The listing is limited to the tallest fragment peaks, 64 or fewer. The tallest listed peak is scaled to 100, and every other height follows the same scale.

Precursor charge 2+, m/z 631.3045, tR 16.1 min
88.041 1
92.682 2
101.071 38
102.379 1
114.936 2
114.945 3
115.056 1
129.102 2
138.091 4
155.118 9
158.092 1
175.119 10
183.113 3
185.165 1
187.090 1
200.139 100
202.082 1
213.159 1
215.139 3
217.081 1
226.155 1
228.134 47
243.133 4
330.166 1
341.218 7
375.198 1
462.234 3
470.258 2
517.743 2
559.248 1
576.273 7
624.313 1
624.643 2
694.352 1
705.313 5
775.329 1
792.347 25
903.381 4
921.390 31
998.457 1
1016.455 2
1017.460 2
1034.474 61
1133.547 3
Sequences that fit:
1) [Carbamidomethyl]-AVIESENSAER, probability 85%
Modified residues: carbamidomethylation on the N-terminus; Precursor mass error: -0.1 ppm; Residues whose order the peaks leave open: A9-E10
Ions assigned: 175.12 y1+ +R | 375.20 y3+ +AE | 462.23 y4+ +S | 576.27 y5+ +N | 705.31 y6+ +E | 792.35 y7+ +S | 921.39 y8+ +E | 1034.47 y9+ +I | 517.74 y9++ | 1133.55 y10+ +V | 228.13 b2+ +[Carbamidomethyl]-AV | 341.22 b3+ +I | 470.26 b4+ +E | 158.09 y1-NH3+ | 559.25 y5-NH3+ | 903.38 y8-H2O+ | 1016.46 y9-H2O+ | 101.07 a1+ | 200.14 a2+ | 185.17 internal VI-CO | 202.08 internal NS | 213.16 internal VI | 215.14 internal IE-CO | 217.08 internal ES | 243.13 internal IE | 330.17 internal IES

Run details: The sample: method: data-dependent acquisition. The proteins underwent trypsin digestion. Spectra were acquired by HCD fragmentation.